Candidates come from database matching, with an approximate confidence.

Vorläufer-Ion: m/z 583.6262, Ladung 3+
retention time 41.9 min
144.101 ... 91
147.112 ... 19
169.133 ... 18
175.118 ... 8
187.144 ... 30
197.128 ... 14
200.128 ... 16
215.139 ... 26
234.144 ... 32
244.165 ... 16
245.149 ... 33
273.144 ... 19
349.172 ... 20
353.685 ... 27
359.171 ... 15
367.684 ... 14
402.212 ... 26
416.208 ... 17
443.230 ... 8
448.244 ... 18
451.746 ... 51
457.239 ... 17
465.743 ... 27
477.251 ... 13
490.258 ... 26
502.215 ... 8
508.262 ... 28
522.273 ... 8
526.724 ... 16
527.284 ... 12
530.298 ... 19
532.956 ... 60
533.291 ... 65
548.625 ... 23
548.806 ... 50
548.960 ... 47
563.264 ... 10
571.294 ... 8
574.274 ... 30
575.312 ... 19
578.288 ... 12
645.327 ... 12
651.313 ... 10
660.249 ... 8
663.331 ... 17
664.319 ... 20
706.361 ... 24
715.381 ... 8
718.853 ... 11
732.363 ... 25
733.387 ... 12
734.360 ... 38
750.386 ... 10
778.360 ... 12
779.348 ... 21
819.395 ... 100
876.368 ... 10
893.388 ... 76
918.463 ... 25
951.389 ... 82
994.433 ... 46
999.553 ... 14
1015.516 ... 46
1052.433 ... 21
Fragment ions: 175.12 (y(1)) | 645.33 (y(5)) | 732.36 (y(6)) | 819.40 (y(7)) | 918.46 (y(8)) | 1015.52 (y(9)) | 508.26 (y(9)++) | 571.29 (b(5)) | 734.36 (b(6)) | 367.68 (b(6)++) | 416.21 (b(7)++) | 465.74 (b(8)++) | 359.17 (b(6)-NH3++) | 706.36 (a(6))
Proposed peptide: RGDKNYPVSSDQINR
Assignment confidence: 99%
Modifications: none
Theoretical neutral mass: 1747.8602 Da
Bonds covered: 7 of 14
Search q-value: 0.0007
Species: [Clostridium] asparagiforme
Measured neutral mass: 1747.857 Da

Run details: Sample conditions: material: cell lysate; treatment: vehicle (DMSO); time: 4 h. Digest: trypsin. Instrument used: Orbitrap Fusion.